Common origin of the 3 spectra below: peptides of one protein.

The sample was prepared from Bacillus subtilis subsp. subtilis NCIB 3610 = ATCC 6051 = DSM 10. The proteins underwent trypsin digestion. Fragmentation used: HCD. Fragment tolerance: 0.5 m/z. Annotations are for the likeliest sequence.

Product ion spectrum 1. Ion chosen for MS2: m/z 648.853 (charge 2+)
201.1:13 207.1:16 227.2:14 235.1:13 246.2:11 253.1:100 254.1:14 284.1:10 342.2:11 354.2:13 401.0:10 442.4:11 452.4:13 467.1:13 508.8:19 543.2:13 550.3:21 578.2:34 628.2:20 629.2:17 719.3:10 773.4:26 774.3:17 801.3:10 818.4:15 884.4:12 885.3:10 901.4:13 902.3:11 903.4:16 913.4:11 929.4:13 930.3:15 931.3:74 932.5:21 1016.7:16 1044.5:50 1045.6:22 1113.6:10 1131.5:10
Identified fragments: {"253.1": "y2 +SF", "719.3": "y7", "227.2": "b2 +LL", "342.2": "b3 +D", "578.2": "b5 +VH", "931.3": "b9", "1044.5": "b10 +I", "1131.5": "b11 +S", "235.1": "y2-H2O", "913.4": "b9-H2O", "1113.6": "b11-H2O", "550.3": "a5", "932.5": "b9 iso1", "1045.6": "b10 iso1"}
Suggested sequence: LLDVHPQGAISF
Conf.: very high, 99%

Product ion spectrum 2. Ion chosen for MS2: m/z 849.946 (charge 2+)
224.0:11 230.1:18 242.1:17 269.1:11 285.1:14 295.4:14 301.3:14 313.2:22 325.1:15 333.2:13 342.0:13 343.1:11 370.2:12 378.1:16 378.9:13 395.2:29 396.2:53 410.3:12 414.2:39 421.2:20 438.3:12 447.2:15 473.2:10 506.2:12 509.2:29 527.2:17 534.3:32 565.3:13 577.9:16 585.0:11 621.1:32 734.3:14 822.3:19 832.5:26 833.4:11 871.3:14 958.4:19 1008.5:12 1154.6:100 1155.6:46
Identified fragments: {"333.2": "y2 +WK", "447.2": "y3 +N", "534.3": "y4 +S", "621.1": "y5 +S", "734.3": "y6 +I", "871.3": "y7 +H", "958.4": "y8 +S", "1154.6": "y10 +PV", "577.9": "y10^2", "230.1": "b3 +TAG", "414.2": "b5-H2O", "527.2": "b6-H2O", "1155.6": "y10 iso1"}
Suggested sequence: TAGTTIPVSHISSNWK
Conf.: very high, 99%

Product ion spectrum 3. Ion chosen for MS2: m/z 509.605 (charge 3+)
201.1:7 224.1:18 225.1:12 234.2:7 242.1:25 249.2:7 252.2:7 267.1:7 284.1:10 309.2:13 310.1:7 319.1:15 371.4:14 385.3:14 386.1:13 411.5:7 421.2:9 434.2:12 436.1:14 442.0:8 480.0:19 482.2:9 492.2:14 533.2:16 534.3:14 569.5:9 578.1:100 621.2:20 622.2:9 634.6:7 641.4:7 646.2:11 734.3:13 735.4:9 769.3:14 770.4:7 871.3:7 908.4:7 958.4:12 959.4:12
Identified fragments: {"224.1": "y3^2 +NWK", "621.2": "y5 +SS", "734.3": "y6 +I", "871.3": "y7 +H", "436.1": "y7^2", "958.4": "y8 +S", "480.0": "y8^2", "578.1": "y10^2 +PV", "634.6": "y11^2 +I", "242.1": "b3-H2O", "622.2": "y5 iso1"}
Suggested sequence: GTTIPVSHISSNWK
Conf.: very high, 99%

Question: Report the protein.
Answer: Iron-uptake system-binding protein (feuA, P40409).

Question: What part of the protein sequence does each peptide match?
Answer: LLDVHPQGAISF (71-82), TAGTTIPVSHISSNWK (135-150), GTTIPVSHISSNWK (137-150).

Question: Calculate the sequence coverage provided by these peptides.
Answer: covered=28; length=317 residues; coverage=9%